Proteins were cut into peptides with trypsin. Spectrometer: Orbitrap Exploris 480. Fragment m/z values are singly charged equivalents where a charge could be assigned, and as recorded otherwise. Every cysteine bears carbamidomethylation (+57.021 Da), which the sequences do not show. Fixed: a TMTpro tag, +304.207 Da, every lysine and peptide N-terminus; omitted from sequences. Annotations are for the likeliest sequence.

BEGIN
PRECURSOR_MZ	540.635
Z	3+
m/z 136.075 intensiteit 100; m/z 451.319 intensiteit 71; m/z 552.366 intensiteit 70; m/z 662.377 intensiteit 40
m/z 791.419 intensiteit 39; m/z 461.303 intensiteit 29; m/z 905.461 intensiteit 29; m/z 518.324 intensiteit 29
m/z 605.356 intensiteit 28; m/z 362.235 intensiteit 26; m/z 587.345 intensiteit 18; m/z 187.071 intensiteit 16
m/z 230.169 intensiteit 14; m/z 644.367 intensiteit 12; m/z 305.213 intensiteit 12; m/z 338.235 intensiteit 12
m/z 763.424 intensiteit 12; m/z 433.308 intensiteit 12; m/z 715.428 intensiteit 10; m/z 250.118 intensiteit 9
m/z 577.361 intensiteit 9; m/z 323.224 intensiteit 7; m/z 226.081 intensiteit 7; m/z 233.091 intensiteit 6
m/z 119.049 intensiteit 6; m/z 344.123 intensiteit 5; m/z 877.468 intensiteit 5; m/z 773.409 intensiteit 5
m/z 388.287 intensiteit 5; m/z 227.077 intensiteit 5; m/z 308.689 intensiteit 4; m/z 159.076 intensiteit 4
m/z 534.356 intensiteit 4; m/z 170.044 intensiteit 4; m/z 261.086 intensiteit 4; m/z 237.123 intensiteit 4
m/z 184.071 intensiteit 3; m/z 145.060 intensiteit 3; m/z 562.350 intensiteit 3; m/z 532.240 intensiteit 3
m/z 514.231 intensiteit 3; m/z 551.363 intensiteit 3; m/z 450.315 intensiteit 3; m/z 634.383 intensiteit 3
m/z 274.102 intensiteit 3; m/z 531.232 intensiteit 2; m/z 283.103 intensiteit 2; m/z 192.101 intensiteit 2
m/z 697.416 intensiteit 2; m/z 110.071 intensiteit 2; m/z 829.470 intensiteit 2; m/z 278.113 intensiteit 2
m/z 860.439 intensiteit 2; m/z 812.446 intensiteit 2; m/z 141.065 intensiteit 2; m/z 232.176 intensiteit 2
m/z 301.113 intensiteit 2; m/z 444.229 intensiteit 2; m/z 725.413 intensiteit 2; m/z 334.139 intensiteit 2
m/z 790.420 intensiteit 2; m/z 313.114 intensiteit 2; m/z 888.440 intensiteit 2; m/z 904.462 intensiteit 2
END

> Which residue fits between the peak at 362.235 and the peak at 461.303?
Spacing 99.068 -> valine (V), residue mass 99.068.

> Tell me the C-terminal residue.
Residue: lysine (K).

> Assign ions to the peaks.
451.319	y1 +K
552.366	y2 +T
715.428	y3 +Y
829.470	y4 +N
362.235	b1 +G
461.303	b2 +V
518.324	b3 +G
605.356	b4 +S
662.377	b5 +G
791.419	b6 +E
905.461	b7 +N
534.356	y2-H2O
697.416	y3-H2O
812.446	y4-NH3
587.345	b4-H2O
644.367	b5-H2O
773.409	b6-H2O
888.440	b7-NH3
433.308	a2
577.361	a4
634.383	a5
763.424	a6
877.468	a7
145.060	int GS
159.076	int GE-CO
187.071	int GE
250.118	int NY-CO
274.102	int SGE
278.113	int NY
283.103	int GEN-H2O
301.113	int GEN
136.075	immonium Y
305.213	whole tag

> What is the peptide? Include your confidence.
GVGSGENYTK
Probability: 0.99

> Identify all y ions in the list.
y1, y2, y3 and y4.